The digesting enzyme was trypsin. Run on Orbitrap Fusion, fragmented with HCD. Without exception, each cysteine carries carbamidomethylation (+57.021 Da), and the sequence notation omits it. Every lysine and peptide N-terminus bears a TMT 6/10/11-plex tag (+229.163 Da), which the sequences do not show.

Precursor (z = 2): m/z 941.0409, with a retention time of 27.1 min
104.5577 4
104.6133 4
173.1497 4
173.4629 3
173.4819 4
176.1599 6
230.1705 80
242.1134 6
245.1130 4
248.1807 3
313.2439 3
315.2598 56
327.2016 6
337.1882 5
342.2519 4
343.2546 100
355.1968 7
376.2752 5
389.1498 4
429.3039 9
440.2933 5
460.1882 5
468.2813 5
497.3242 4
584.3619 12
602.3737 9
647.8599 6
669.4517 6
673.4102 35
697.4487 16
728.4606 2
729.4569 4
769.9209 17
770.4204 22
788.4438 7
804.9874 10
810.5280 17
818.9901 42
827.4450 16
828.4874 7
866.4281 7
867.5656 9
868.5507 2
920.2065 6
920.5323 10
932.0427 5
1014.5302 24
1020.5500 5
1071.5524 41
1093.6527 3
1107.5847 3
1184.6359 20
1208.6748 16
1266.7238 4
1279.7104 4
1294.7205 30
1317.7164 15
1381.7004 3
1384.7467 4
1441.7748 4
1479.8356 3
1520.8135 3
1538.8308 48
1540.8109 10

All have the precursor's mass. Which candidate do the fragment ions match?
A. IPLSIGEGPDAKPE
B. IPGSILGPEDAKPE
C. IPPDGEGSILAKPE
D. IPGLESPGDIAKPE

The answer is IPGSILGPEDAKPE, option B. Totals of matched b and y ions: 14 for A, 20 for B, 10 for C and 12 for D.

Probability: 99%
Interpreted peaks: 230.1705: cleaved tag; 242.1134: internal PGS; 245.1130: y2; 315.2598: a1; 343.2546: b1; 355.1968: internal PGSI; 429.3039: internal AK; 468.2813: internal PGSIL; 497.3242: b3; 584.3619: b4; 602.3737: y3; 669.4517: a5; 673.4102: y4; 697.4487: b5; 769.9209: y13²⁺; 770.4204: y5-H2O; 788.4438: y5; 810.5280: b6; 818.9901: b12²⁺; 932.0427: precursor-H2O²⁺; 1014.5302: y7; 1071.5524: y8; 1093.6527: b9; 1184.6359: y9; 1208.6748: b10; 1279.7104: b11; 1384.7467: y11; 1441.7748: y12; 1520.8135: y13-H2O; 1538.8308: y13